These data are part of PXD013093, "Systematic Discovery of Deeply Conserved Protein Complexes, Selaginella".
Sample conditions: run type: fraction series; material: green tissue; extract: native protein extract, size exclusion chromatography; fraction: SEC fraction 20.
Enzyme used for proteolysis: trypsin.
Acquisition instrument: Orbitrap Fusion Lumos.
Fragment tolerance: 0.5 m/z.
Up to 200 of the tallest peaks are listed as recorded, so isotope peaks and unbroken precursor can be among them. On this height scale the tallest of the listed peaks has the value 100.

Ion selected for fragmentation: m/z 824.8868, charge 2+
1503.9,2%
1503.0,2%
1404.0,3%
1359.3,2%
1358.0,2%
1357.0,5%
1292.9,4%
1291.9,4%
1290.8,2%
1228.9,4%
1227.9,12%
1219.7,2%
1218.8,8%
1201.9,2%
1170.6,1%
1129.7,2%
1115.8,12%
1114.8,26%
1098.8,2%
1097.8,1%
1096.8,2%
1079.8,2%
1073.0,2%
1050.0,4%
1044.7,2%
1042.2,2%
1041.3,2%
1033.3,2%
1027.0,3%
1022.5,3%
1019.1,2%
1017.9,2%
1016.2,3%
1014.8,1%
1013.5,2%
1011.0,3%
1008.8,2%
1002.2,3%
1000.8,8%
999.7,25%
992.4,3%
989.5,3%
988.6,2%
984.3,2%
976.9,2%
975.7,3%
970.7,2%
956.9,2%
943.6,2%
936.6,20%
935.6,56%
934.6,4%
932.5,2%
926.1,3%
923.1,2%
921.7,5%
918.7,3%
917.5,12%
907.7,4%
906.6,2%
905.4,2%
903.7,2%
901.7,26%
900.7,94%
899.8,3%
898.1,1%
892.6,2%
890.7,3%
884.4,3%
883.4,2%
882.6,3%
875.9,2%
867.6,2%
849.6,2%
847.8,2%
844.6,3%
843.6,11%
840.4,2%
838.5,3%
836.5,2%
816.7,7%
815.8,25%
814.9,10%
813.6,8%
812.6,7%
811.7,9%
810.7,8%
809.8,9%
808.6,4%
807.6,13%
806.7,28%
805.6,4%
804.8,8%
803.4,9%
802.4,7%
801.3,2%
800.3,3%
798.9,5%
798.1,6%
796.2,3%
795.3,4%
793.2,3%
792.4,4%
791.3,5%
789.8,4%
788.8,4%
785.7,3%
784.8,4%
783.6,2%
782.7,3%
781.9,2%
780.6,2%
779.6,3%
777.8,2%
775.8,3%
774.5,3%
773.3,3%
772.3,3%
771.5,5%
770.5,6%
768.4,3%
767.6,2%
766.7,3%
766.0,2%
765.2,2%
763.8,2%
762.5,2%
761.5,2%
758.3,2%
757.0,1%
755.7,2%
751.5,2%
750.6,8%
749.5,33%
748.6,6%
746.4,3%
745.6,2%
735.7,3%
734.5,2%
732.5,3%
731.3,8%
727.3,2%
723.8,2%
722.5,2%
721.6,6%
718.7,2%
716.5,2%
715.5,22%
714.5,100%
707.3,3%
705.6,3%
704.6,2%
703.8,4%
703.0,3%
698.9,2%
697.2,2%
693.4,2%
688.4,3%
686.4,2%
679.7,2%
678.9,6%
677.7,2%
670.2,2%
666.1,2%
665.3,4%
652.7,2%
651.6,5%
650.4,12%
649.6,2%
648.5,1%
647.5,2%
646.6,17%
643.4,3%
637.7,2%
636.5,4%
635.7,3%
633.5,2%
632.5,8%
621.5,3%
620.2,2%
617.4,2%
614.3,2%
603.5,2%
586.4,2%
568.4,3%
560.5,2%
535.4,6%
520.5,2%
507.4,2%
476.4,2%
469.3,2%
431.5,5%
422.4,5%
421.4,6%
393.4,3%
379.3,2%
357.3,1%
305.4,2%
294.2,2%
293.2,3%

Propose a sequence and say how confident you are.
YEELDVGEPGEGQVK (prob. 0.99)

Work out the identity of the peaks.
y4+ (431.5); a4+ (507.4); b4+ (535.4); b5+ (650.4); y7+ (714.5); y7+ 13C (715.5); a6+ (721.6); b6+ (749.5); b6+ 13C (750.6); b7+ (806.7); b7+ 13C (807.6); y8+ (843.6); y8+ 13C (844.6); y9-H2O+ (882.6); y9+ (900.7); y9+ 13C (901.7); b8-H2O+ (917.5); b8-H2O+ 13C (918.7); b8+ (935.6); b8+ 13C (936.6); y10+ (999.7); y10+ 13C (1000.8); y11+ (1114.8); y11+ 13C (1115.8); b11+ (1218.8); b11+ 13C (1219.7); y12+ (1227.9); y12+ 13C (1228.9)

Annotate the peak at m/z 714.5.
The peak at m/z 714.5 belongs to y7+, i.e. the last 7 residues (PGEGQVK), charge 1+.

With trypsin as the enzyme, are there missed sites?
The peptide contains none.

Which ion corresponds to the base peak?
The ion observed at m/z 714.5 is y7+. It represents the last 7 residues (PGEGQVK), charge 1+.

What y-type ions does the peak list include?
y4, y7, y8, y9, y10, y11 and y12.